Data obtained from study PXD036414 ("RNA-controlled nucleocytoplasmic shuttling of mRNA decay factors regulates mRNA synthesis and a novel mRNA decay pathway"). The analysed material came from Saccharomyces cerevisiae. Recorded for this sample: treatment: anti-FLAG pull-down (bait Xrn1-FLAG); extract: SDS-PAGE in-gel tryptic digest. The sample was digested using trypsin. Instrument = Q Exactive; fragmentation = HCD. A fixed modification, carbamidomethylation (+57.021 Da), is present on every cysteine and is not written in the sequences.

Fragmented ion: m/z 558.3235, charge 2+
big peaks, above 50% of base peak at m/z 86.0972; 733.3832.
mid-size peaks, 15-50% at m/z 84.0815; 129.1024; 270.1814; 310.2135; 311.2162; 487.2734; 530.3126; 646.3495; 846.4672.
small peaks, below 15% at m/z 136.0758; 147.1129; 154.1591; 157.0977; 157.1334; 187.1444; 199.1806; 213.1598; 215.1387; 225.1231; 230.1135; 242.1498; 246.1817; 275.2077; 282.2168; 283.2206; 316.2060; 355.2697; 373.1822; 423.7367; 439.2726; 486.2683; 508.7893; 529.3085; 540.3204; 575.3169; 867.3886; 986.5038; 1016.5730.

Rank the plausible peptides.
VGIISAGQDKK (confidence 0.99)

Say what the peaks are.
mz,ion
147.1129,y1
275.2077,y2
575.3169,y5
646.3495,y6
733.3832,y7
846.4672,y8
423.7367,y8^2+
1016.5730,y10
508.7893,y10^2+
157.0977,b2
270.1814,b3
129.1024,a2
84.0815,imm(K-NH3)
86.0972,imm(L/I)

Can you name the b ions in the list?
b2 and b3.

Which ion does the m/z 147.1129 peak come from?
At m/z 147.1129 the ion is y1, which denotes the last residue (K), charge 1+.

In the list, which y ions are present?
y1, y2, y5, y6, y7, y8 and y10.

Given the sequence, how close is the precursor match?
Calculation gives m/z 558.3246, hence an error of -1.9 ppm.